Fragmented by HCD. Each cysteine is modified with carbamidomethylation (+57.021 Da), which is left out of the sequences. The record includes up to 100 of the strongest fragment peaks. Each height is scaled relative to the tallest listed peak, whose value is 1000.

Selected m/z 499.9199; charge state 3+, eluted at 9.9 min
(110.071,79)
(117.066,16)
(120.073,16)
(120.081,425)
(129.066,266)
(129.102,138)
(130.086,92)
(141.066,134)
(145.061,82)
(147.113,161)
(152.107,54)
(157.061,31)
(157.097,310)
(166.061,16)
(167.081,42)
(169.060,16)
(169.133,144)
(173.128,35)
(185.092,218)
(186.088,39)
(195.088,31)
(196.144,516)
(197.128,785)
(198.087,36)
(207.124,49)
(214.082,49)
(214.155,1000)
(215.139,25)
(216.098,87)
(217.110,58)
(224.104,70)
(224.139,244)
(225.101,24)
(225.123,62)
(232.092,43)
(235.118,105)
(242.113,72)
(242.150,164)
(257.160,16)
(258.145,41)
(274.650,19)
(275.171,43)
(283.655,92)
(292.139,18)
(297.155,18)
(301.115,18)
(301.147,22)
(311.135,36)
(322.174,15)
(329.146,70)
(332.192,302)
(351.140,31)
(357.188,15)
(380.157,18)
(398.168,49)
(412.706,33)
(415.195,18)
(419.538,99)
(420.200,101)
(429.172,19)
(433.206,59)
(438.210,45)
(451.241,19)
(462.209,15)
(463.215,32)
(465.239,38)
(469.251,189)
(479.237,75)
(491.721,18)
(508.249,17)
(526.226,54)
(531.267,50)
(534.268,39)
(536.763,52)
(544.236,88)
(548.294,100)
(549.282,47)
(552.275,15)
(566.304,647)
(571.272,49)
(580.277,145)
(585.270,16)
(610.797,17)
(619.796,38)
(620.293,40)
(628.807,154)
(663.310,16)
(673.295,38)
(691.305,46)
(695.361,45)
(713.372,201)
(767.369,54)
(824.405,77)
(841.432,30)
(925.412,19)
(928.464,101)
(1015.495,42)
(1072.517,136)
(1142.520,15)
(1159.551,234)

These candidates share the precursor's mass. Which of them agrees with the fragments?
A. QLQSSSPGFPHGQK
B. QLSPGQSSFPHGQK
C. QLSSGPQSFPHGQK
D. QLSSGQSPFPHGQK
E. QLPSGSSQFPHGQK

E - QLPSGSSQFPHGQK. A count of matched b and y ions gives 10 for A, 14 for B, 11 for C, 10 for D and 18 for E.

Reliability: almost certain, 99%
Annotation:
147.11 y1
275.17 y2
332.19 y3
469.25 y4
566.30 y5
283.66 y5 2+
713.37 y6
357.19 y6 2+
841.43 y7
928.46 y8
1015.50 y9
508.25 y9 2+
1072.52 y10
536.76 y10 2+
1159.55 y11
580.28 y11 2+
628.81 y12 2+
419.54 y12 3+
242.15 b2
129.10 y1-H2O
130.09 y1-NH3
257.16 y2-H2O
258.15 y2-NH3
451.24 y4-H2O
549.28 y5-NH3
824.41 y7-NH3
412.71 y7-NH3 2+
1142.52 y11-NH3
571.27 y11-H2O 2+
619.80 y12-H2O 2+
620.29 y12-NH3 2+
224.14 b2-H2O
225.12 b2-NH3
322.17 b3-NH3
552.28 b6-H2O
767.37 b8-H2O
214.16 a2
117.07 internal-SG-CO
145.06 internal-SG
157.10 internal-PS-CO
167.08 internal-PS-H2O
185.09 internal-PS
186.09 internal-GQ
195.09 internal-HG
198.09 internal-SQ-H2O
207.12 internal-PH-CO
214.08 internal-SGS-H2O
216.10 internal-SQ
224.10 internal-PSG-H2O
232.09 internal-SGS
235.12 internal-PH
242.11 internal-PSG
292.14 internal-PHG
329.15 internal-PSGS
420.20 internal-PHGQ
544.24 internal-PSGSSQ
110.07 imm. H
120.08 imm. F